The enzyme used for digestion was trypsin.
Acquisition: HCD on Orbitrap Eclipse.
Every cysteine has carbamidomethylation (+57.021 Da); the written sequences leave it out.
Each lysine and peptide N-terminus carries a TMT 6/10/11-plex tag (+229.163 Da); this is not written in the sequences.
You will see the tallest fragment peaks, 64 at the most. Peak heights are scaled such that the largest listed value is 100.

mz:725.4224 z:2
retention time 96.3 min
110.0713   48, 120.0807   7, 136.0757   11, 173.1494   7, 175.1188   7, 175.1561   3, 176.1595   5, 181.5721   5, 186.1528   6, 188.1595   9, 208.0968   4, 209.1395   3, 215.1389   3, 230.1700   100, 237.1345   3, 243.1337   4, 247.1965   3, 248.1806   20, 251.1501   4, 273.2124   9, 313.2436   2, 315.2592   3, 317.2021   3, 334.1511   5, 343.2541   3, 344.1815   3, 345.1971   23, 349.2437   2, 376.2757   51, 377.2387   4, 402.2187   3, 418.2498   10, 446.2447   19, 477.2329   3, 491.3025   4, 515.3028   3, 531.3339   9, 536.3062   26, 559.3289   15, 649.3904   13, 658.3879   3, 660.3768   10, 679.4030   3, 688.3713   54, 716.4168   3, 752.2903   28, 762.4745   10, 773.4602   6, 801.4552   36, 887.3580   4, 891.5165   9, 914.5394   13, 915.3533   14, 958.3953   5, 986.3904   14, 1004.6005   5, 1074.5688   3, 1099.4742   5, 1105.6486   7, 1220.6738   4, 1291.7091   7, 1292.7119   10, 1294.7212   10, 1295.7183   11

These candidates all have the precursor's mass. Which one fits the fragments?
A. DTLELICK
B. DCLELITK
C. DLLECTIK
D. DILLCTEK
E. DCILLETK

A, that is, DTLELICK. For the b and y ions, the match counts are 14 for A, 4 for B, 4 for C, 4 for D and 4 for E.

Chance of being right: 0.99
Annotation:
mz,ion
376.2757,y1
536.3062,y2
649.3904,y3
762.4745,y4
891.5165,y5
1004.6005,y6
1105.6486,y7
345.1971,b1
446.2447,b2
559.3289,b3
688.3713,b4
801.4552,b5
914.5394,b6
1074.5688,b7
317.2021,a1
418.2498,a2
531.3339,a3
660.3768,a4
773.4602,a5
716.4168,parent-H2O^2
215.1389,internal TL
243.1337,internal LE
344.1815,internal TLE
230.1700,tag ion